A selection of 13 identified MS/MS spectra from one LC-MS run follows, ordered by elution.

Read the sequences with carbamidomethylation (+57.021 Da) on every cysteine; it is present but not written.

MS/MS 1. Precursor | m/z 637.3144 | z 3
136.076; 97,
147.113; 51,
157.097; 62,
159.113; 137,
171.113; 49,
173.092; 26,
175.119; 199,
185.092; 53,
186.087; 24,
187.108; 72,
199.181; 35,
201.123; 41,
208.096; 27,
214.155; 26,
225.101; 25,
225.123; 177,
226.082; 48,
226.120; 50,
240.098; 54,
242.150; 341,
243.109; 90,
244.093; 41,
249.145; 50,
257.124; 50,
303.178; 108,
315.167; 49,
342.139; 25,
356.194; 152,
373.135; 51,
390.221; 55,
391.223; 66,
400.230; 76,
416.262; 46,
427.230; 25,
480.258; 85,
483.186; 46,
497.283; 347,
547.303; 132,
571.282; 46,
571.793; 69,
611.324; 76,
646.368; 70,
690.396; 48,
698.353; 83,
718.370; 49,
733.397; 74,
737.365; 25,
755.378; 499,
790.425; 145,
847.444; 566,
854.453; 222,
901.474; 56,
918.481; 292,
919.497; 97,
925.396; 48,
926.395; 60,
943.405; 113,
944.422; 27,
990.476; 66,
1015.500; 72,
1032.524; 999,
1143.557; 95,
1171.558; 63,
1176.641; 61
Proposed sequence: SVQQQDQELVGSNPPQR
Confidence: 99%
Other candidates: none close
PTMs: none; Protein match: A-type potassium channel modulatory protein DPP6 (Dpp6, Q80VM5); Measured neutral mass: 1908.921 Da
Annotated peaks: 175.119 (y1 +R), 303.178 (y2 +Q), 400.230 (y3 +P), 497.283 (y4 +P), 249.145 (y4(2+)), 611.324 (y5 +N), 698.353 (y6 +S), 755.378 (y7 +G), 854.453 (y8 +V), 187.108 (b2 +SV), 315.167 (b3 +Q), 571.282 (b5 +QQ), 943.405 (b8 +DQE), 480.258 (y4-17), 737.365 (y7-18), 925.396 (b8-18), 926.395 (b8-17), 159.113 (a2), 356.194 (int. VQQ), 373.135 (int. DQE)

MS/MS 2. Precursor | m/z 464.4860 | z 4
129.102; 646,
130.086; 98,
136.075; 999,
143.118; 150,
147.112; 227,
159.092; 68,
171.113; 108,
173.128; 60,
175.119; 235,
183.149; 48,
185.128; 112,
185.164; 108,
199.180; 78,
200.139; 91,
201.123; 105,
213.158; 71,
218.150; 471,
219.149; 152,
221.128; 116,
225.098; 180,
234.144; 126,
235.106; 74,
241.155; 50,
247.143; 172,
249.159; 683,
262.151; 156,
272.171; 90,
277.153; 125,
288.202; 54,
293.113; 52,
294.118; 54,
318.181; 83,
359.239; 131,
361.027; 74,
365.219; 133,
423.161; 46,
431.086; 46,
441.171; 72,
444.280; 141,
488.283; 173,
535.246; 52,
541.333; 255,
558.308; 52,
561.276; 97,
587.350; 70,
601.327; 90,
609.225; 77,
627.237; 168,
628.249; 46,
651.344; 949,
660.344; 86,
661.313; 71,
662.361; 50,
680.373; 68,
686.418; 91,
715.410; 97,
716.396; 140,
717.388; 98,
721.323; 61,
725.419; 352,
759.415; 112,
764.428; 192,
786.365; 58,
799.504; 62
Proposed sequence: SHSEEGLDFKPSPPLSK
Confidence: 99%
Other candidates: none close
PTMs: none; Protein match: Calmin (Clmn, Q8C5W0); Measured neutral mass: 1853.915 Da
Annotated peaks: 147.112 (y1 +K), 234.144 (y2 +S), 444.280 (y4 +PL), 541.333 (y5 +P), 725.419 (y7 +PS), 558.308 (y10(2+) +DFK), 225.098 (b2 +SH), 441.171 (b4 +SE), 627.237 (b6 +EG), 129.102 (y1-18), 130.086 (y1-17), 294.118 (b3-18), 423.161 (b4-18), 609.225 (b6-18)

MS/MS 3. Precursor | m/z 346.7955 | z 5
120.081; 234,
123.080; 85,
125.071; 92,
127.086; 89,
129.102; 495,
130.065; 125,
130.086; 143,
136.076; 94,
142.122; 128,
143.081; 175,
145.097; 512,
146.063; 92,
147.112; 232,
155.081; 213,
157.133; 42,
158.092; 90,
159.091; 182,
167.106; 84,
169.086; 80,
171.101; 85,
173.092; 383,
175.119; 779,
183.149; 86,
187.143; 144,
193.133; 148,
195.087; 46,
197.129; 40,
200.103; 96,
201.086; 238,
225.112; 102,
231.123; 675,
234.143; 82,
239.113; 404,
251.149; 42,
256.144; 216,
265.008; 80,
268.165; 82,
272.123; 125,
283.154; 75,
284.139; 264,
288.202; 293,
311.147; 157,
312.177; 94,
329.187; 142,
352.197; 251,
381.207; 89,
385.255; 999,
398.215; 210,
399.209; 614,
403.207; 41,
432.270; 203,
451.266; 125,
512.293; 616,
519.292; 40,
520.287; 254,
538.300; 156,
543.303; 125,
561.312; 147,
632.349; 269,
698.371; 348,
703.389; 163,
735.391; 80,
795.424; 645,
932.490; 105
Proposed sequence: ITAAEALKHPWISHR
Confidence: 99%
Other candidates: none close
PTMs: none; Protein match: Calcium/calmodulin-dependent protein kinase type II subunit alpha (Camk2a, P11798); Measured neutral mass: 1728.941 Da
Annotated peaks: 175.119 (y1 +R), 312.177 (y2 +H), 399.209 (y3 +S), 512.293 (y4 +I), 698.371 (y5 +W), 795.424 (y6 +P), 398.215 (y6(2+)), 932.490 (y7 +H), 158.092 (y1-17), 197.129 (b2-18), 268.165 (b3-18), 187.143 (a2), 272.123 (int. AAE), 159.091 (imm(W))

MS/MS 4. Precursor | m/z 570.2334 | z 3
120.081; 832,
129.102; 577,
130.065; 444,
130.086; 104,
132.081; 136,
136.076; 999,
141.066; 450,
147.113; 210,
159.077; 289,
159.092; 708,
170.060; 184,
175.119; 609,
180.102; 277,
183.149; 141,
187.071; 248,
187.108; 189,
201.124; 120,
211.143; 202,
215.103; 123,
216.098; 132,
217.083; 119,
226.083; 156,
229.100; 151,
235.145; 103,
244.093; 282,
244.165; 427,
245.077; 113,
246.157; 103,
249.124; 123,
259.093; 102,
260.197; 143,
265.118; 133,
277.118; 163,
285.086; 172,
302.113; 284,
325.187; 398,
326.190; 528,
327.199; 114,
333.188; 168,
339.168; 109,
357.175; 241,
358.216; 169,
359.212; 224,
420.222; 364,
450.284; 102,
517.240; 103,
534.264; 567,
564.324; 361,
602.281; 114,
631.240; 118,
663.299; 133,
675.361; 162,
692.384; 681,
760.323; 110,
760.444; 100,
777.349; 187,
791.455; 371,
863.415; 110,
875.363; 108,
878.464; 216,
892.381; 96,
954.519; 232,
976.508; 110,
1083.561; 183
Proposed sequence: WDVDDWDNENSSAR
Confidence: 99%
Other candidates: none close
PTMs: none; Protein match: Spectrin beta chain, non-erythrocytic 1 (Sptbn1, Q62261); Measured neutral mass: 1707.678 Da
Annotated peaks: 175.119 (y1 +R), 246.157 (y2 +A), 333.188 (y3 +S), 420.222 (y4 +S), 534.264 (y5 +N), 663.299 (y6 +E), 777.349 (y7 +N), 892.381 (y8 +D), 302.113 (b2 +WD), 631.240 (b5 +VDD), 517.240 (y5-17), 760.323 (y7-17), 159.092 (imm(W))

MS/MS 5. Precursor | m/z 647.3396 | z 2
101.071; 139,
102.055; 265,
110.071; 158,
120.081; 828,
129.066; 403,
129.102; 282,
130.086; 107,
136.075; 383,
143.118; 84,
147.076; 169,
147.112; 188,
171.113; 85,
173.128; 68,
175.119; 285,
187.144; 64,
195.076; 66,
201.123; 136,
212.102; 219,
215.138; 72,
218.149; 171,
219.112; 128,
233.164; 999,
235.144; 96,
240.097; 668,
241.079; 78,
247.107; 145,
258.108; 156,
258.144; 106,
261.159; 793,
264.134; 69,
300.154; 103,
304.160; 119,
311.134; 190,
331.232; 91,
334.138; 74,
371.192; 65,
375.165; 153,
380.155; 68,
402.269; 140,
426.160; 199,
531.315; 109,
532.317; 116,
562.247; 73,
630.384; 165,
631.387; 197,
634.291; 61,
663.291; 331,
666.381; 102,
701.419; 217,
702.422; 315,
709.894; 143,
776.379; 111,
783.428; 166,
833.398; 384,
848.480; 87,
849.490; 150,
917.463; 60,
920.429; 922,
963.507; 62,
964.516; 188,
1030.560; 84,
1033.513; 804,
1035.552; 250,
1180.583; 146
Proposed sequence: IFLSGITEEER
Confidence: 99%
Other candidates: none close
PTMs: none; Protein match: SH3 and multiple ankyrin repeat domains protein 2 (Shank2, Q80Z38); Measured neutral mass: 1292.665 Da
Annotated peaks: 175.119 (y1 +R), 304.160 (y2 +E), 562.247 (y4 +EE), 663.291 (y5 +T), 776.379 (y6 +I), 833.398 (y7 +G), 920.429 (y8 +S), 1033.513 (y9 +L), 1180.583 (y10 +F), 261.159 (b2 +IF), 233.164 (a2), 143.118 (int. GI-28), 171.113 (int. GI), 173.128 (int. LS-28), 187.144 (int. IT-28), 201.123 (int. LS), 215.138 (int. IT), 258.144 (int. LSG), 102.055 (imm(E)), 120.081 (imm(F))

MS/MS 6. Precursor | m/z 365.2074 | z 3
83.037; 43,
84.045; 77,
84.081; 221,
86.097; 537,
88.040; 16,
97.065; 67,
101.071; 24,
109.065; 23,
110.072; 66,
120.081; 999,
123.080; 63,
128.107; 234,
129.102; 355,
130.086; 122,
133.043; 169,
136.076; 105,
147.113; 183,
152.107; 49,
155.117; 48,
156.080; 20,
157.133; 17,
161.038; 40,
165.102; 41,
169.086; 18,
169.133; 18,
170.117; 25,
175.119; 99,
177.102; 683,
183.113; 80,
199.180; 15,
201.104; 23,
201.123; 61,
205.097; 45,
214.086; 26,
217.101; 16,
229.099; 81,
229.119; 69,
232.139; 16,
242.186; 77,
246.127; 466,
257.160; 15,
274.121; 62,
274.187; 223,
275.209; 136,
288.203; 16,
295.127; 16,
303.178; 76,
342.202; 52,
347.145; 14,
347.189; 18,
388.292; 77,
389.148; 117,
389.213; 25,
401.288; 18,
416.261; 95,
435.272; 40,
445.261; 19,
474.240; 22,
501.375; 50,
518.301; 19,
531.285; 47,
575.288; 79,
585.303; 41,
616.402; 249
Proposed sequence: GFCIDILKK
Confidence: 99%
Other candidates: none close
PTMs: only the fixed ones; Measured neutral mass: 1092.600 Da
Annotated peaks: 147.113 (y1 +K), 275.209 (y2 +K), 388.292 (y3 +L), 501.375 (y4 +I), 616.402 (y5 +D), 445.261 (y7(2+) +CI), 205.097 (b2 +GF), 129.102 (y1-18), 130.086 (y1-17), 177.102 (a2), 201.123 (int. ID-28), 229.119 (int. ID), 242.186 (int. LK), 246.127 (int. CI-28), 274.121 (int. CI), 342.202 (int. IDI), 389.148 (int. CID), 84.081 (imm(K-17)), 86.097 (imm(L/I)), 88.040 (imm(D)), 120.081 (imm(F)), 133.043 (imm(C(cam)))

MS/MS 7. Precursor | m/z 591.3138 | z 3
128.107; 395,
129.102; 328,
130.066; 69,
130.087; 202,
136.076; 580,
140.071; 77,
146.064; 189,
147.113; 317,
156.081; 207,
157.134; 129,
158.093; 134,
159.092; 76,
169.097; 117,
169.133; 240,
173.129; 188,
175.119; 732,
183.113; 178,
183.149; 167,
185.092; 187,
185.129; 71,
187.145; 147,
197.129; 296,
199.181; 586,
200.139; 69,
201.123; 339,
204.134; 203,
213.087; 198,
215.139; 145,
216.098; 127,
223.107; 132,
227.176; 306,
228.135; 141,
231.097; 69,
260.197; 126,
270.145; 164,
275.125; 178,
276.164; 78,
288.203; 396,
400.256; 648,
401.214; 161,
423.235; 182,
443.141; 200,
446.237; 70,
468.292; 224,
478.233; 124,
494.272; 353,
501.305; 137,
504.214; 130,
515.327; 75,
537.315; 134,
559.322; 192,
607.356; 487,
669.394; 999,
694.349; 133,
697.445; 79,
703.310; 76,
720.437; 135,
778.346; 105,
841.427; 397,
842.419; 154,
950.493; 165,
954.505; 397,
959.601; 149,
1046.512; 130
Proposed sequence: MDSAVQASLSLPATPVGK
Confidence: 90%
Other candidates: none close
PTMs: none; Protein match: Nuclear distribution protein nudE-like 1 (Ndel1, Q9ERR1); Measured neutral mass: 1770.920 Da
Annotated peaks: 147.113 (y1 +K), 204.134 (y2 +G), 400.256 (y4 +PV), 501.305 (y5 +T), 669.394 (y7 +PA), 504.214 (b5), 703.310 (b7 +QA), 129.102 (y1-18), 130.087 (y1-17)

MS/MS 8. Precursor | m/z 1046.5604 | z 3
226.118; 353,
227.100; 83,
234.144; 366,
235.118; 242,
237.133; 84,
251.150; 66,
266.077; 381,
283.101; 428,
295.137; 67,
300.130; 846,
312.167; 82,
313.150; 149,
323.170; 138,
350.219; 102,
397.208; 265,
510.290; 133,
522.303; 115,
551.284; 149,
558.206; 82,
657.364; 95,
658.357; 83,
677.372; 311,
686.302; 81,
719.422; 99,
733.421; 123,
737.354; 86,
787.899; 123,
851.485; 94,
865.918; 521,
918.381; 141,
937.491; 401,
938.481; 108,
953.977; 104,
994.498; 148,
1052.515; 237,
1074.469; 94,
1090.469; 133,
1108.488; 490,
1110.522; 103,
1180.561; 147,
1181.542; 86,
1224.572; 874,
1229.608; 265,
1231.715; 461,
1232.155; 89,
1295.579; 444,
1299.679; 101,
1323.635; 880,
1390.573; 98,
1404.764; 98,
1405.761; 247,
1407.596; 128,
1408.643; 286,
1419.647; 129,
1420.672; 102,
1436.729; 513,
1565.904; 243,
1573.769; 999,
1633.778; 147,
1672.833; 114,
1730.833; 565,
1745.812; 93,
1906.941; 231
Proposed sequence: SNKPIHTIILNPHVHLVGDDAACIAYIR
Confidence: 90%
Other candidates: none close
PTMs: only the fixed ones; Protein match: Calcium/calmodulin-dependent protein kinase type II subunit delta (Camk2d, Q6PHZ2); Measured neutral mass: 3136.659 Da
Annotated peaks: 522.303 (y4), 937.491 (y8), 1052.515 (y9 +D), 1224.572 (y11 +GD), 1323.635 (y12 +V), 1436.729 (y13 +L), 1573.769 (y14 +H), 1672.833 (y15 +V), 1906.941 (y17 +PH), 953.977 (y17(2+)), 1299.679 (y23(2+)), 1404.764 (y25(2+) +PI), 677.372 (b6), 1231.715 (b11), 733.421 (b13(2+) +PH), 851.485 (b15(2+) +VH), 312.167 (b3-18), 313.150 (b3-17), 350.219 (int. VHL)

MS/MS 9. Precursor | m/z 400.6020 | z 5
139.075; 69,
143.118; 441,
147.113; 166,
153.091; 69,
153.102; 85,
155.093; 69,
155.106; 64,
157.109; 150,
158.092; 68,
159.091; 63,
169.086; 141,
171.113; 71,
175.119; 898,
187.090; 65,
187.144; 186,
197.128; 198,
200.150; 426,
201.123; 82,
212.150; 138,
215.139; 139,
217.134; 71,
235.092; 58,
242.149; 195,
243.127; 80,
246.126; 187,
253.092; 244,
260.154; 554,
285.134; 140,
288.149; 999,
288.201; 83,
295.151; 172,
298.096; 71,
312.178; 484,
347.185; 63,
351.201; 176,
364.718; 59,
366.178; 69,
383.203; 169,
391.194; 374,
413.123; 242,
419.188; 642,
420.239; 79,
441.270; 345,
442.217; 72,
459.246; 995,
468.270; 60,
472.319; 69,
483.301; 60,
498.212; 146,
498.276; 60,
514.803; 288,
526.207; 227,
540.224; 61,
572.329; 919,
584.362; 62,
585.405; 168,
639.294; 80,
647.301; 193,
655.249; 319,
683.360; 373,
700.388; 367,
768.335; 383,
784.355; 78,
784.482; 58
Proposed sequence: RMMLDHCLELQLFHR
Confidence: 99%
Other candidates: none close
PTMs: only the fixed ones; Protein match: Spectrin alpha chain, non-erythrocytic 1 (Sptan1, P16546); Measured neutral mass: 1997.974 Da
Annotated peaks: 175.119 (y1 +R), 312.178 (y2 +H), 459.246 (y3 +F), 572.329 (y4 +L), 700.388 (y5 +Q), 288.149 (b2 +RM), 419.188 (b3 +M), 647.301 (b5 +LD), 784.355 (b6 +H), 157.109 (y1-18), 158.092 (y1-17), 295.151 (y2-17), 442.217 (y3-17), 683.360 (y5-17), 260.154 (a2), 391.194 (a3), 242.149 (int. LQ), 253.092 (int. DH), 285.134 (int. FH), 298.096 (int. HC), 366.178 (int. LDH), 413.123 (int. DHC), 526.207 (int. LDHC), 540.224 (int. HCLE)

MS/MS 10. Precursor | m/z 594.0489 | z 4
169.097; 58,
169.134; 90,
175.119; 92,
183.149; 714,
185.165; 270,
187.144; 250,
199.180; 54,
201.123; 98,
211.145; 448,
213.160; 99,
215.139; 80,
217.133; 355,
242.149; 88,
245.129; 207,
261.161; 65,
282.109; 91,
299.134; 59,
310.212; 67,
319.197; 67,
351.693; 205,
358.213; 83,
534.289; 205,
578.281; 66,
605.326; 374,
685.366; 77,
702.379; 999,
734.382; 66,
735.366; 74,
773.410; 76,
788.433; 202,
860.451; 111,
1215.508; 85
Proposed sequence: FPLVADLFHDDKDSAPATNTAK
Confidence: 90%
Other candidates: none close
PTMs: none; Protein match: Unconventional myosin-Vb (Myo5b, P21271); Measured neutral mass: 2372.166 Da
Annotated peaks: 319.197 (y3 +TAK), 534.289 (y5 +TN), 605.326 (y6 +A), 702.379 (y7 +P), 351.693 (y7(2+)), 773.410 (y8 +A), 860.451 (y9 +S), 245.129 (b2 +FP), 358.213 (b3 +L), 201.123 (y2-17), 217.133 (a2), 169.097 (int. AP), 183.149 (int. PL-28), 185.165 (int. LV-28), 211.145 (int. PL), 213.160 (int. LV), 261.161 (int. LF), 310.212 (int. PLV)

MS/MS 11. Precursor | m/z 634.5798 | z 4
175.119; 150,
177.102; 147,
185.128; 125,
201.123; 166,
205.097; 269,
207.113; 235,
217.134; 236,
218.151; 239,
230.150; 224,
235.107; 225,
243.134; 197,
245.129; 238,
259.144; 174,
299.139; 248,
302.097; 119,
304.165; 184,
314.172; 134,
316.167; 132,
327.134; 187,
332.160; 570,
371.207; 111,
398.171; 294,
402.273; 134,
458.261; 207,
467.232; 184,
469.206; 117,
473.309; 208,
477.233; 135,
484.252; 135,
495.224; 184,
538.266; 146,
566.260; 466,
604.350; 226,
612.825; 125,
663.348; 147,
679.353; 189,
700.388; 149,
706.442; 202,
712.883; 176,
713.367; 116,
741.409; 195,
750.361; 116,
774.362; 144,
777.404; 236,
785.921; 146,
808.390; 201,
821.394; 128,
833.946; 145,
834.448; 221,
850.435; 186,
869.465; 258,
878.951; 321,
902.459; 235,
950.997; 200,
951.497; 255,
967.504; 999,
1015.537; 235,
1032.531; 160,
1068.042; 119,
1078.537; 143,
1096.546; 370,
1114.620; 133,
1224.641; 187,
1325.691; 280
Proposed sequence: GVFPAYYAIEVTKEPEHMAALAK
Confidence: 99%
Other candidates: none close
PTMs: none; Protein match: C-Jun-amino-terminal kinase-interacting protein 1 (Mapk8ip1, Q9WVI9); Measured neutral mass: 2534.290 Da
Annotated peaks: 218.151 (y2 +AK), 402.273 (y4 +AL), 473.309 (y5 +A), 604.350 (y6 +M), 741.409 (y7 +H), 371.207 (y7(2+)), 967.504 (y9 +PE), 484.252 (y9(2+)), 1096.546 (y10 +E), 1224.641 (y11 +K), 612.825 (y11(2+)), 1325.691 (y12 +T), 663.348 (y12(2+)), 712.883 (y13(2+) +V), 777.404 (y14(2+) +E), 833.946 (y15(2+) +I), 869.465 (y16(2+) +A), 950.997 (y17(2+) +Y), 1032.531 (y18(2+) +Y), 1068.042 (y19(2+) +A), 304.165 (b3 +GVF), 201.123 (y2-17), 1078.537 (y10-18), 314.172 (int. AIE), 316.167 (int. FPA), 332.160 (int. PAY), 398.171 (int. AYY), 458.261 (int. EVTK), 469.206 (int. AYYA), 477.233 (int. YAIE), 495.224 (int. PAYY), 566.260 (int. PAYYA), 834.448 (y15(2+) 13C), 951.497 (y17(2+) 13C)

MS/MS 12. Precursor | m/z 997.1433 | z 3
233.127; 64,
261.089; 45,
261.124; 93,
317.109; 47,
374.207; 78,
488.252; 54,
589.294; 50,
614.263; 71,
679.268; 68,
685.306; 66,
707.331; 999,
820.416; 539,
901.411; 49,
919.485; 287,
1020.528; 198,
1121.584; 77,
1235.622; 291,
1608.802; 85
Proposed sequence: SDNFNTGNMTVLSPYLNTTVLPSSSSSR
Confidence: 90%
Other candidates: none close
PTMs: none; Protein match: Adenomatous polyposis coli protein (Apc, Q61315); Measured neutral mass: 2988.408 Da
Annotated peaks: 707.331 (y7), 820.416 (y8 +L), 919.485 (y9 +V), 1020.528 (y10 +T), 1121.584 (y11 +T), 1235.622 (y12 +N), 317.109 (b3 +SDN), 679.268 (b6 +FNT), 233.127 (int. PY-28), 261.124 (int. PY), 374.207 (int. PYL), 488.252 (int. PYLN), 589.294 (int. PYLNT)

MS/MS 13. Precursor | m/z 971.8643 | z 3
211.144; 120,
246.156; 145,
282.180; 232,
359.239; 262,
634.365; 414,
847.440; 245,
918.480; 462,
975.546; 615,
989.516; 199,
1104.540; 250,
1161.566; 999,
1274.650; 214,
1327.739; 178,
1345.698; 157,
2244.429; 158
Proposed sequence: AAQLHLPLMPLAALQALGDAASCQLLAR
Confidence: 90%
Other candidates: none close
PTMs: only the fixed ones; Measured neutral mass: 2912.571 Da
Annotated peaks: 246.156 (y2 +AR), 359.239 (y3 +L), 847.440 (y7), 918.480 (y8 +A), 989.516 (y9 +A), 1104.540 (y10 +D), 1161.566 (y11 +G), 1274.650 (y12 +L), 1345.698 (y13 +A), 634.365 (b6), 975.546 (b9 +PLM), 1327.739 (b13), 211.144 (int. LP), 282.180 (int. PLA)

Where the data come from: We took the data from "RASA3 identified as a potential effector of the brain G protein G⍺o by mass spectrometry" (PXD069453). This one is from Mus musculus. Experimental condition: material: whole brain lysate immunoprecipitate; treatment: anti-Gαo IP, GDP; dose: 100 µM nucleotide; extract: gel plug in-gel tryptic digest. The digesting enzyme was trypsin. Note that the instrument was Q Exactive Plus.